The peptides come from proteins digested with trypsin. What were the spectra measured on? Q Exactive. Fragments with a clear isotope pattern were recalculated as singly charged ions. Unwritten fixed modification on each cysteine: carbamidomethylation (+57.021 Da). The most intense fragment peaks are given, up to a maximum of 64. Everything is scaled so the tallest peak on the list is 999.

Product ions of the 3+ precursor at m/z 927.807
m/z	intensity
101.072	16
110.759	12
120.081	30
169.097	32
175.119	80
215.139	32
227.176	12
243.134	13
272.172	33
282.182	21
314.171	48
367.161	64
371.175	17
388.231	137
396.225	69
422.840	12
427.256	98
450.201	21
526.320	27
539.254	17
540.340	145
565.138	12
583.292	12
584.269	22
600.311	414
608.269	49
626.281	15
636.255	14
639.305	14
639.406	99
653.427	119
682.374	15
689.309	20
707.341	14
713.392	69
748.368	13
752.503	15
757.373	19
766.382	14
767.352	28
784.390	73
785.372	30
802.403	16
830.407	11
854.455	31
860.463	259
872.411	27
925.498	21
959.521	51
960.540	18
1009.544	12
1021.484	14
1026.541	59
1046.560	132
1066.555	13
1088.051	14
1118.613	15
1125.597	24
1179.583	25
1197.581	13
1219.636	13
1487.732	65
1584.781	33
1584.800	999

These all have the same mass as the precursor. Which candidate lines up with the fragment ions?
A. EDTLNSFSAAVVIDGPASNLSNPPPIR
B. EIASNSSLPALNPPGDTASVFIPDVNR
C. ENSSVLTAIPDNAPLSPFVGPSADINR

Answer: B

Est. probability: 0.99
Fragment ions:
y1 175.119
y3 388.231
y5 600.311
y6 713.392
y7 860.463
y8 959.521
y9 1046.560
y14 1487.732
y15 1584.800
b2 243.134
b3 314.171
b7 689.309
b8 802.403
y5-NH3 583.292
b6-H2O 584.269
b8-H2O 784.390
b8-NH3 785.372
b11-NH3 1066.555
b12-H2O 1179.583
a2 215.139
int(PA) 169.097
int(LPA) 282.182
int(PPGD) 367.161
int(PALN) 396.225
imm(F) 120.081